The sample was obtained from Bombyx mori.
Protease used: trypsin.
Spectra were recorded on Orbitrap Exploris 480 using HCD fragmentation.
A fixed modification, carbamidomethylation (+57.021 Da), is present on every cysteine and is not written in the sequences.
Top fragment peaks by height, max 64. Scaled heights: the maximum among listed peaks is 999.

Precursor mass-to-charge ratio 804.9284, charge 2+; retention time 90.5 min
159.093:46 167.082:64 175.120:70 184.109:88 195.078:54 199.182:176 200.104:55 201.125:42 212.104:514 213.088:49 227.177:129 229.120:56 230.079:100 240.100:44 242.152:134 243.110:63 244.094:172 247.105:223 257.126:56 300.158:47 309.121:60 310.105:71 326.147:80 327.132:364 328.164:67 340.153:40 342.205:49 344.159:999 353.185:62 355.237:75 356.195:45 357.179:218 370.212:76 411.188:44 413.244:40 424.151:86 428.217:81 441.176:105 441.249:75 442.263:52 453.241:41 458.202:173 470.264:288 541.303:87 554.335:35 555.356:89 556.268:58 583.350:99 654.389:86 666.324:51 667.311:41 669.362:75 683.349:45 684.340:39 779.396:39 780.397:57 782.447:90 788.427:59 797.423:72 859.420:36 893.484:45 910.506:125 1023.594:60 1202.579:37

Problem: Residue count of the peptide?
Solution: It contains 14 residues.

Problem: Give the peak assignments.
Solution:
- y(2) +NN, 247.105
- y(3) +P, 344.159
- y(4) +N, 458.202
- b(2) +IL, 227.177
- b(3) +Q, 355.237
- b(4) +D, 470.264
- b(5) +I, 583.350
- b(6) +A, 654.389
- b(7) +Q, 782.447
- b(8) +Q, 910.506
- b(9) +L, 1023.594
- y(2)-NH3, 230.079
- y(3)-H2O, 326.147
- y(3)-NH3, 327.132
- y(4)-NH3, 441.176
- b(4)-NH3, 453.241
- b(8)-NH3, 893.484
- a(2), 199.182
- a(5), 555.356
- internal NP-CO, 184.109
- internal AQ, 200.104
- internal DI-CO, 201.125
- internal NP, 212.104
- internal DI, 229.120
- internal LQ, 242.152
- internal QN, 243.110
- internal QD, 244.094
- internal QQ, 257.126
- internal DIA, 300.158
- internal AQQ, 328.164
- internal LQN, 356.195
- internal LQD, 357.179
- internal QQL, 370.212
- internal QDIA, 428.217
- internal IAQQ, 441.249

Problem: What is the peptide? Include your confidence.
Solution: ILQDIAQQLQNPNN, probability 0.99

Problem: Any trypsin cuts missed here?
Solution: It has none.

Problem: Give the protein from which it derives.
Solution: Vitellogenin (VG, Q27309), residues 438 to 451; number of other genes with the same peptide: 1.